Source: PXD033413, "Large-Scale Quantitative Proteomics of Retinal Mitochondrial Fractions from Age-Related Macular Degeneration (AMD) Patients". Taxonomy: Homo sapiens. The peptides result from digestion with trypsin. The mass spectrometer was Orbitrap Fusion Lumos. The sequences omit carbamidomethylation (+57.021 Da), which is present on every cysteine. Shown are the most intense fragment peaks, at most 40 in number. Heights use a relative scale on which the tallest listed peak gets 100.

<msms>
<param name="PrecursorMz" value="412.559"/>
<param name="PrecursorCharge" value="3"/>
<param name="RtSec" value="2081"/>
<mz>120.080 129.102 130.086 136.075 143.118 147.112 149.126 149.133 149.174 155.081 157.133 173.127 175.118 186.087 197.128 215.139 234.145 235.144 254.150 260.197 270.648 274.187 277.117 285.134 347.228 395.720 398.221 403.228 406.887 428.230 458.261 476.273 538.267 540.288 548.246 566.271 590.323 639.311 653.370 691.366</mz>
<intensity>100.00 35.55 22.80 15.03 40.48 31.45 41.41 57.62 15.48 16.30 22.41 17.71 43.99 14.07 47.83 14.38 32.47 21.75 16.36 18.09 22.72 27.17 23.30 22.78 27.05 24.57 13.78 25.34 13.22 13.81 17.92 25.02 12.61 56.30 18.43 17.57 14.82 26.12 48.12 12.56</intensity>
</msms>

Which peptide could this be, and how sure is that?
QGIFHIHEVR [99%]

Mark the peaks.
y1 +R	175.12
y2 +V	274.19
y3 +E	403.23
y4 +H	540.29
y4^2	270.65
y5 +I	653.37
y6^2 +H	395.72
b2 +QG	186.09
b4-H2O	428.23
b5-NH3	566.27
precursor-NH3^3	406.89
int IFH	398.22
immonium F	120.08

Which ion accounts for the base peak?
That's immonium F at m/z 120.080, in other words the immonium ion of phenylalanine.

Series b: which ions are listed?
b2.